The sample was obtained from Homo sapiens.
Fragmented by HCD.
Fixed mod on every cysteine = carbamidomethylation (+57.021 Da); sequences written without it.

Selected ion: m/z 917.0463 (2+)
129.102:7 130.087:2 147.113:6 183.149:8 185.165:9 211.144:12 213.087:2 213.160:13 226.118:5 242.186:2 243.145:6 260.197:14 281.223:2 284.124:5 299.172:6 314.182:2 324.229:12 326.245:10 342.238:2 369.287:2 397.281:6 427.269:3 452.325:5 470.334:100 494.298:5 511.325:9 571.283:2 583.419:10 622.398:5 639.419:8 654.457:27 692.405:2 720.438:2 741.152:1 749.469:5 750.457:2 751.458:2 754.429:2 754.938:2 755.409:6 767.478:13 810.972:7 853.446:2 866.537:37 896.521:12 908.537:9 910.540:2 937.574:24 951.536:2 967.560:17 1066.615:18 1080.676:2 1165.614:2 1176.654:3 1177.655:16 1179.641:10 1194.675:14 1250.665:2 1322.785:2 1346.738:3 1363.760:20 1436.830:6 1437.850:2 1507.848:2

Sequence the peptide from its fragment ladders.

The precursor sits at m/z 917.0463 with charge 2+, so the neutral mass is 1832.078 Da.

Take water plus a proton (19.018) as the start and read the y series from the C-terminus:
y1 147.113: +128.095 = K
y2 260.197: +113.084 = L/I
y4 470.334: +210.137 = a mass that would fit L/I + P
y5 583.419: +113.085 = L/I
y6 654.457: +71.038 = A
y8 866.537: +212.080 = a mass that would fit D + P
y9 937.574: +71.037 = A
y10 1066.615: +129.041 = E
y11 1194.675: +128.060 = Q
y 1507.848: +313.173 = a gap, left open
From the final y ion to the full peptide (MH+): 325.24 = a gap, left open

b ions: N-terminus first, starting mass one proton (1.007):
b2 213.160: +212.153 = a mass that would fit L/I + V
b3 326.245: +113.085 = L/I
b4 397.281: +71.036 = A
b5 511.325: +114.044 = N
b6 639.419: +128.094 = K
b7 767.478: +128.059 = Q
b8 896.521: +129.043 = E
b9 967.560: +71.039 = A
b11 1179.641: +212.081 = a mass that would fit D + P
b12 1250.665: +71.024 = A
b13 1363.760: +113.095 = L/I

Combined: <212.153>LANKQEA<212.081>AL<210.137>LK. These steps give only the mass of each gap. L stands for leucine or isoleucine, which have the same mass.

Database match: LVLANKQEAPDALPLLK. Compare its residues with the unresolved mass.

212.153 Da is LV, whose residues add up to 212.152.
212.081 Da is PD, whose residues add up to 212.080.
210.137 Da is PL, whose residues add up to 210.137.
The whole peptide comes to 1832.077 Da, against 1832.078 measured.

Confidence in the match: 99%
Matched peaks: y1 +K at 147.113, y2 +L at 260.197, y4 +PL at 470.334, y5 +L at 583.419, y6 +A at 654.457, y8 +PD at 866.537, y9 +A at 937.574, y10 +E at 1066.615, y11 +Q at 1194.675, y14 +ANK at 1507.848, y14++ at 754.429, y15++ +L at 810.972, b2 +LV at 213.160, b3 +L at 326.245, b4 +A at 397.281, b5 +N at 511.325, b6 +K at 639.419, b7 +Q at 767.478, b8 +E at 896.521, b9 +A at 967.560, b11 +PD at 1179.641, b12 +A at 1250.665, b13 +L at 1363.760, y1-H2O at 129.102, y1-NH3 at 130.087, y2-H2O at 242.186, y4-H2O at 452.325, y11-H2O at 1176.654, y11-NH3 at 1177.655, b5-NH3 at 494.298, b6-NH3 at 622.398, b7-H2O at 749.469, b7-NH3 at 750.457, b13-NH3 at 1346.738, a2 at 185.165, a4 at 369.287, prec-NH3++ at 908.537, int. LP-CO at 183.149, int. LP at 211.144, int. PD at 213.087, int. NK at 243.145, int. APD at 284.124, int. LAN at 299.172, int. ANK at 314.182, int. LPL at 324.229, int. LANK at 427.269